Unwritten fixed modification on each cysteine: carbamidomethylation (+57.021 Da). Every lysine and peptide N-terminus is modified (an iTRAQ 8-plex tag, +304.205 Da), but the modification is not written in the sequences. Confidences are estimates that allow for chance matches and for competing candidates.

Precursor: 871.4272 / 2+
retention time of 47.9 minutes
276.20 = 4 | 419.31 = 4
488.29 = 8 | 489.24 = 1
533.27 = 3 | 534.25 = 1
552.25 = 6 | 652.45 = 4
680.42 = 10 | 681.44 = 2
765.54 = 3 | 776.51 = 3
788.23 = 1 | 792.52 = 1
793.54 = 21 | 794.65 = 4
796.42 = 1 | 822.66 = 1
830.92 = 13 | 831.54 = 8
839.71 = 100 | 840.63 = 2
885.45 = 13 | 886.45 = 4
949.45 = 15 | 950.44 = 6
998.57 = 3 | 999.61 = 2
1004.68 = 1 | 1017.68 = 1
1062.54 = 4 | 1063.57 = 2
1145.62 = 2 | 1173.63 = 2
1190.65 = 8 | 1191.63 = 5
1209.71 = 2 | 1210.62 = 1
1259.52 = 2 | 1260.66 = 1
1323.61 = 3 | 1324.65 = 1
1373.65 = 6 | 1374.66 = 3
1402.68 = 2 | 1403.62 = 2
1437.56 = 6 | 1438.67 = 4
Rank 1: NNFLPNADM(+15.99)ETR
Chance of being right: 99%
PTMs: oxidation on M9
Formula: C66[13C]7H116N21[15N]O25S
Cleavages seen: 6 of 11
Order taken from the database: P5-D8, M9-E10, T11-R12
Labelled peaks: y2 276.20, b1 419.31, b2 533.27, y4 552.25, a3 652.45, b3 680.42, b3 13C 681.44, a4 765.54, b4-NH3 776.51, b4 793.54, b4 13C 794.65, y8 949.45, y8 13C 950.44, y9 1062.54, y9 13C 1063.57, b8-NH3 1173.63, b8 1190.65, y11 1323.61, y11 13C 1324.65

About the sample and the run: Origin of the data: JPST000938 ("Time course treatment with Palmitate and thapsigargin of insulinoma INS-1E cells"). Sample: Rattus rattus. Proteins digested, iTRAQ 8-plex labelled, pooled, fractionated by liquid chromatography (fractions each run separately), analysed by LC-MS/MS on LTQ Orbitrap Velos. Conditions of this sample: material: INS-1E insulinoma cells; strain: INS-1E. The digesting enzyme was trypsin. Instrument: LTQ Orbitrap Velos; fragmentation: CID. Low-resolution MS/MS; allow 0.5 m/z on fragment masses.